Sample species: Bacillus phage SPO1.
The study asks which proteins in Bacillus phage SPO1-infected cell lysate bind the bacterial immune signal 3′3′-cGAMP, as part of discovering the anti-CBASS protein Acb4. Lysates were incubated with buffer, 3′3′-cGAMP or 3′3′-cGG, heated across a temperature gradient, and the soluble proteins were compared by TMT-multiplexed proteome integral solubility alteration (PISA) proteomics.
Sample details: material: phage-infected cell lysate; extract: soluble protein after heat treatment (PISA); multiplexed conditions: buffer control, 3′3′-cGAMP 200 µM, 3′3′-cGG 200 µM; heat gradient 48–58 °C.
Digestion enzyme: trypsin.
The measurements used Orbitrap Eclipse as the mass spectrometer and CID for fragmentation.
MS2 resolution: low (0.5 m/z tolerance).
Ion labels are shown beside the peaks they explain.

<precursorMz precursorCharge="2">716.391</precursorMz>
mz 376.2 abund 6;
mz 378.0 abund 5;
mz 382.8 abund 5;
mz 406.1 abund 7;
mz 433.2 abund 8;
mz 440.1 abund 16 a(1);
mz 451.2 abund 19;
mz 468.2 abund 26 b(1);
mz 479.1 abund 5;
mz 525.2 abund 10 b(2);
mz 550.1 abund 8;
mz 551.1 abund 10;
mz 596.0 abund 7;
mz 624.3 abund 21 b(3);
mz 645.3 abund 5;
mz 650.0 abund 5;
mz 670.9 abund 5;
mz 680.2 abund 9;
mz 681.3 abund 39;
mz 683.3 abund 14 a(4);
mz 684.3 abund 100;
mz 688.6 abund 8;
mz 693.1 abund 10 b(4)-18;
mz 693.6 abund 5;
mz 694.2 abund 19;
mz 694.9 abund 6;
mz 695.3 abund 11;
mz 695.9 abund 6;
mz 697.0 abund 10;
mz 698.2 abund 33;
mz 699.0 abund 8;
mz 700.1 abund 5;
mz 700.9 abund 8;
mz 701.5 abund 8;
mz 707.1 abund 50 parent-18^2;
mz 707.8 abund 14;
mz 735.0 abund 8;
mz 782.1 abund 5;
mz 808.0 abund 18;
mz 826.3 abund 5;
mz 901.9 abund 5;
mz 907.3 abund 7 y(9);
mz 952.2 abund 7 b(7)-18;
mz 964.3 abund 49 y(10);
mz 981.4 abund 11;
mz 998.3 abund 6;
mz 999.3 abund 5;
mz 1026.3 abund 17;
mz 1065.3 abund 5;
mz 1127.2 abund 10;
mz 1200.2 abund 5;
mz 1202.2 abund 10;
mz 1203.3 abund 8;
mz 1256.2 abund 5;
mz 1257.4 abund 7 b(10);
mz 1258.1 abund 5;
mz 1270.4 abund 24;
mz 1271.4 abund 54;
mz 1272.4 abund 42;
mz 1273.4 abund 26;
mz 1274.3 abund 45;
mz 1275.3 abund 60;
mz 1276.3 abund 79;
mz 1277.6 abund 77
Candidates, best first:
1. [TMTpro]-YGVSASTISSR [firm]
Mods: a TMTpro tag on the N-terminus | Intensity explained: 19% | Backbone bonds with an ion: 4 of 10 | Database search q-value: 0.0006 | Observed mass: 1430.767 Da | Order not fixed by the main ion series: S4-S10